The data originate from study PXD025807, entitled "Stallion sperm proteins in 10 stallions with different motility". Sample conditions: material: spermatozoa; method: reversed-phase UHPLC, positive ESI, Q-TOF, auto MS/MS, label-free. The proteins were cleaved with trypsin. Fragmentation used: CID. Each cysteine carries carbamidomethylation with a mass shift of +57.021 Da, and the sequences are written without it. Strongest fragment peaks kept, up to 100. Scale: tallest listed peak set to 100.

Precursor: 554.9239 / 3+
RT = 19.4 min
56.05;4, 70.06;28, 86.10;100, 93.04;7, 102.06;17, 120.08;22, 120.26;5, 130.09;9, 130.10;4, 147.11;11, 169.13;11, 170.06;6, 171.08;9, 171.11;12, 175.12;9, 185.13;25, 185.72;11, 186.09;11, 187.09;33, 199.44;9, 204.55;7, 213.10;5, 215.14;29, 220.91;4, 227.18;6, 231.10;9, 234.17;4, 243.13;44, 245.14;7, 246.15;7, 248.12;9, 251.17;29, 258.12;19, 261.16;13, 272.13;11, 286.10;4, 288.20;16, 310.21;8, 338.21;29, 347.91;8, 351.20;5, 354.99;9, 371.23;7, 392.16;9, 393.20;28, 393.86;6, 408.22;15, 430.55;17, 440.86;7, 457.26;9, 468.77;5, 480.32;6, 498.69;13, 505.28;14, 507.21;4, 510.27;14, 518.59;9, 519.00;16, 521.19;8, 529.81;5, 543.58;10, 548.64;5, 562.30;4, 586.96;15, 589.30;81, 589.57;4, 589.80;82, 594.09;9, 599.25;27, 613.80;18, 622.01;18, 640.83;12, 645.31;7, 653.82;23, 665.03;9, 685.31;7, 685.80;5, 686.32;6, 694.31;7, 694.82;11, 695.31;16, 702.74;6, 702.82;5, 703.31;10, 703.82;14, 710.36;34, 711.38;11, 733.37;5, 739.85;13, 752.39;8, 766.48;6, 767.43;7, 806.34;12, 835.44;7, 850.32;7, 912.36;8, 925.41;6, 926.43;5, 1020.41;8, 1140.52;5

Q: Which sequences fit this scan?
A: AWQHMEEETLGFGK, 99%

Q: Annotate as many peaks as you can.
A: 147.11 is y1+ | 351.20 is y3+ | 408.22 is y4+ | 261.16 is y5++ | 1140.52 is y10+ | 703.31 is y12++ | 258.12 is b2+ | 392.16 is b6++ | 912.36 is b7+ | 130.09 is y1-NH3+ | 694.31 is y12-H2O++ | 694.82 is y12-NH3++ | 86.10 is L/I immonium | 102.06 is E immonium | 120.08 is F immonium

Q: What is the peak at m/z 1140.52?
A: Ion: y10+. m/z: 1140.52. Corresponds to the last 10 residues (MEEETLGFGK), charge 1+.

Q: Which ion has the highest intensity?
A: Ion L/I immonium is the peak at m/z 86.10: the immonium ion of leucine or isoleucine.

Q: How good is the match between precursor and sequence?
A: Calculation gives m/z 554.9242, hence an error of -0.6 ppm.